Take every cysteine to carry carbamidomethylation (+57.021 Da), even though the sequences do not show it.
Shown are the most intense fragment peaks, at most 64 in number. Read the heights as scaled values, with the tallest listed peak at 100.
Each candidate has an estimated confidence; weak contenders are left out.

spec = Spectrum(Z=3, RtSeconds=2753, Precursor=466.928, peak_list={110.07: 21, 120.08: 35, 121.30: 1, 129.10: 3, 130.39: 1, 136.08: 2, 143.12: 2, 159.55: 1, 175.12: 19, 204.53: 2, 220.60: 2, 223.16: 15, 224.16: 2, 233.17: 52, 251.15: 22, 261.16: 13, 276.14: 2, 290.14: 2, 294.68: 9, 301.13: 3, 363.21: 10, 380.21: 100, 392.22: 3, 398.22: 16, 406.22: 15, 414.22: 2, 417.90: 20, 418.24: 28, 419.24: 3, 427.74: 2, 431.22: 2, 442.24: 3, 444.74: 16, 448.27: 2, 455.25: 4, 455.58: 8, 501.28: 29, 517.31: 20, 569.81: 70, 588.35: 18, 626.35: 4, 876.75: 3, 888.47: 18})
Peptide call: FLHIYHAVKDR
Assignment confidence: confident
Mods: none
Calculated monoisotopic mass: 1397.7568 Da
Protein's organism: Homo sapiens
Observed mass: 1397.762 Da
Peak labels:
mz,ion
380.21,b(3)-H2O
569.81,y(9)²⁺
233.17,a(2)
120.08,immonium F
501.28,y(8)²⁺
418.24,y(3)
251.15,internal LH
110.07,immonium H
417.90,y(10)³⁺
517.31,y(4)
175.12,y(1)
588.35,y(5)
888.47,y(7)
444.74,y(7)²⁺
398.22,b(3)
223.16,internal LH-CO
406.22,b(6)²⁺
261.16,b(2)
363.21,y(6)²⁺
294.68,y(5)²⁺
626.35,y(10)²⁺
301.13,internal YH
414.22,internal HIY
290.14,y(2)
136.08,immonium Y

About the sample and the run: The sample was taken from Homo sapiens. Fragmentation method: HCD.